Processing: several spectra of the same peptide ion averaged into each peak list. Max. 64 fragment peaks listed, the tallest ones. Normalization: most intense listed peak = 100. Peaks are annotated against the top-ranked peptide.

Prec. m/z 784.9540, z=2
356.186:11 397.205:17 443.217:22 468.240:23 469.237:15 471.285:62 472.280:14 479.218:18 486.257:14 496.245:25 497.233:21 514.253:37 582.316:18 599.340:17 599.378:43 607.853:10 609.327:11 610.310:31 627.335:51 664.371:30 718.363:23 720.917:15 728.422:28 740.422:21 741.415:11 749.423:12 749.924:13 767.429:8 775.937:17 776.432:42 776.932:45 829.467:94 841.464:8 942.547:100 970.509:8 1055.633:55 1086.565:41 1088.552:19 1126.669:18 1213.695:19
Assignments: 356.186 b4 | 443.217 b5 | 469.237 internal EKPN | 471.285 y4 | 486.257 a6 | 496.245 b6-H2O | 497.233 b6-NH3 | 514.253 b6 | 599.340 a7 | 599.378 y5 | 609.327 b7-H2O | 610.310 b7-NH3 | 627.335 b7 | 664.371 y12^2 | 720.917 y13^2 | 728.422 y6 | 740.422 b8 | 741.415 b8 M+1 | 749.423 y14^2 | 749.924 y14^2 M+1 | 775.937 p-H2O^2 | 776.432 p-NH3^2 | 776.932 p-NH3^2 M+1 | 829.467 y7 | 841.464 b9 | 942.547 y8 | 970.509 b10 | 1055.633 y9 | 1126.669 y10 | 1213.695 y11
Match: AGLNSAIITEKPNIK
How sure: 99%
PTMs: none
Theoretical neutral mass: 1567.8934 Da
Intensity explained: 82%
Bond coverage: 11 of 14
Order taken from the database: P12-K15

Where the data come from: Species sampled: Zea mays. Fragmentation mode: CID.